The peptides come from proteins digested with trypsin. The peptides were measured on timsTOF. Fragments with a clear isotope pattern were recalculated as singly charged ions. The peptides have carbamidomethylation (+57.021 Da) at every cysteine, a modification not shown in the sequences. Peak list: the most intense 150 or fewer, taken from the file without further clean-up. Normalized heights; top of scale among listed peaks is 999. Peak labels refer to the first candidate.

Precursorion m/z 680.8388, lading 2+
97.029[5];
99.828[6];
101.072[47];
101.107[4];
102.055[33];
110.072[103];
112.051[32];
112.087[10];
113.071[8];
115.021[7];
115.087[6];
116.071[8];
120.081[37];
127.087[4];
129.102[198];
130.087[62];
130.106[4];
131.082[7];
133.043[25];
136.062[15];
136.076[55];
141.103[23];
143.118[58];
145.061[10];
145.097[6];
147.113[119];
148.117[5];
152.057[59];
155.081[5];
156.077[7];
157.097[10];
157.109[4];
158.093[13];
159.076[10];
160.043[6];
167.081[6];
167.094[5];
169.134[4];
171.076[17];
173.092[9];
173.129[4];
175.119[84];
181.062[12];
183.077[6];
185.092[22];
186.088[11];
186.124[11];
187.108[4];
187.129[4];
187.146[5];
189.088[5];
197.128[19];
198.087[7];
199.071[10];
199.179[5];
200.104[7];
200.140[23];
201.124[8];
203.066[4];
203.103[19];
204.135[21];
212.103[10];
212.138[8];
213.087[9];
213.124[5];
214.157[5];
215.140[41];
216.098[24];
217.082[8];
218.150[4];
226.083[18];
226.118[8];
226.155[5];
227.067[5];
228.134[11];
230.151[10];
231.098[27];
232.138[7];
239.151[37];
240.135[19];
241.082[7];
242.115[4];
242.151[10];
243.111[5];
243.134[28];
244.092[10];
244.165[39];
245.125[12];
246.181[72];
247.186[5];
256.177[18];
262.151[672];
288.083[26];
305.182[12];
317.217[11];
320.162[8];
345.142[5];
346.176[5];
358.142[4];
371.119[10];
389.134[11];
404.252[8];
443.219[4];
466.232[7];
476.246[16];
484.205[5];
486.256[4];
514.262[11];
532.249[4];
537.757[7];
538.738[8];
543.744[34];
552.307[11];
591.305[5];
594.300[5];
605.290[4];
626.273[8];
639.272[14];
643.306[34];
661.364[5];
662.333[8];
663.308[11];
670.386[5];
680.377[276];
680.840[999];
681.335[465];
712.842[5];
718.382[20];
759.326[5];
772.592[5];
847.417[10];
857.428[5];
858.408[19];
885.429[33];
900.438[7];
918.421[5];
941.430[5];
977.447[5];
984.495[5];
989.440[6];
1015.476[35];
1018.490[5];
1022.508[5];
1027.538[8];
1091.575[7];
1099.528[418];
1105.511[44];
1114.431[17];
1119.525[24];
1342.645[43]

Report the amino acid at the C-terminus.
Arginine, i.e. R.

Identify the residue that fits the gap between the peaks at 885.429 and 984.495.
gap=99.066; residue=valine (V); residue mass=99.068

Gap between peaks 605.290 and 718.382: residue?
The observed gap, 113.092, agrees with the residue mass of leucine or isoleucine (L/I), 113.084.

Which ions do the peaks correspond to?
y1 = 175.119; y2 = 262.151; y4 = 476.246; y5 = 605.290; y6 = 718.382; y7 = 847.417; y9 = 1105.511; b2 = 256.177; b4 = 514.262; b5 = 643.306; b7 = 885.429; b7(2+) = 443.219; b8 = 984.495; b9 = 1099.528; y1-H2O = 157.109; y1-NH3 = 158.093; y2-NH3 = 245.125; b2-NH3 = 239.151; b5-NH3 = 626.273; p(2+) = 680.840; int DS = 203.066; int EI-CO = 215.140; int EI = 243.134; immonium E = 102.055; immonium R-NH3 = 112.087; p(2+) isotope = 681.335

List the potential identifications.
- VREEEIEVDSR, 99%

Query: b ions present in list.
b2, b4, b5, b7, b8 and b9.

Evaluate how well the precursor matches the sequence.
Calculated m/z 680.8388 implies an error of 0.0 ppm.

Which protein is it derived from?
Nucleolar and coiled-body phosphoprotein 1 (Nolc1, E9Q5C9), residues 631 to 641.